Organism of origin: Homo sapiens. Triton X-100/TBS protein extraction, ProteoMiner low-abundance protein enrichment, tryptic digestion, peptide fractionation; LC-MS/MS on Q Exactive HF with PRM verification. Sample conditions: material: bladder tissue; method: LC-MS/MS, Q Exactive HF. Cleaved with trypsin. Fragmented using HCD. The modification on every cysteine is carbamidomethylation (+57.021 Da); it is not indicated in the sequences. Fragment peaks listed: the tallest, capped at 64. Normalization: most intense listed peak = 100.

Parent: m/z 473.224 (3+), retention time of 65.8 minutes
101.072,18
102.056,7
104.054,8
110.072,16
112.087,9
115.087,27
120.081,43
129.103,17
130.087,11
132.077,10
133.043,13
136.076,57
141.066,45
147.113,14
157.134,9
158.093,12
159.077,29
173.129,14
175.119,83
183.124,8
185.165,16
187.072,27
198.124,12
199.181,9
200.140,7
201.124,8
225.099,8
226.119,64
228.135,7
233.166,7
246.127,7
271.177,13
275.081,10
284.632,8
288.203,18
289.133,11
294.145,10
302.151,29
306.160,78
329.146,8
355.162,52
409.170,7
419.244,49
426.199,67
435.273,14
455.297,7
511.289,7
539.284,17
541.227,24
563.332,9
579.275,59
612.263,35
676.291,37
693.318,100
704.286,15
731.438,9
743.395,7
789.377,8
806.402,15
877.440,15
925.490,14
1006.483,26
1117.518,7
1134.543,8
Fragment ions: [(101.072, "immonium Q"), (102.056, "immonium E"), (104.054, "immonium M"), (112.087, "immonium R-NH3"), (133.043, "immonium C(cam)"), (158.093, "y1-NH3"), (159.077, "a2"), (175.119, "y1"), (187.072, "b2"), (198.124, "internal PQ-CO"), (200.140, "internal IN-CO"), (226.119, "internal PQ"), (228.135, "internal IN"), (275.081, "internal NC"), (289.133, "y2-NH3"), (306.160, "y2"), (329.146, "internal QEA"), (355.162, "internal PQE"), (419.244, "y3"), (426.199, "internal PQEA"), (539.284, "internal PQEAI"), (541.227, "b5"), (579.275, "y4"), (612.263, "b6"), (676.291, "y5-NH3"), (693.318, "y5"), (789.377, "y6-NH3"), (806.402, "y6"), (877.440, "y7"), (1006.483, "y8"), (1117.518, "y9-NH3"), (1134.543, "y9")]
Peptide call: ADPQEAINCLMR
Assignment confidence: almost certain
Alternatives: none
Elemental formula: C57H96N18O20S2 | Explained intensity: 65% | Source protein: Alpha-soluble NSF attachment protein (NAPA, P54920) | Location: 95-106 | Order not shown by the fragments: A1-D2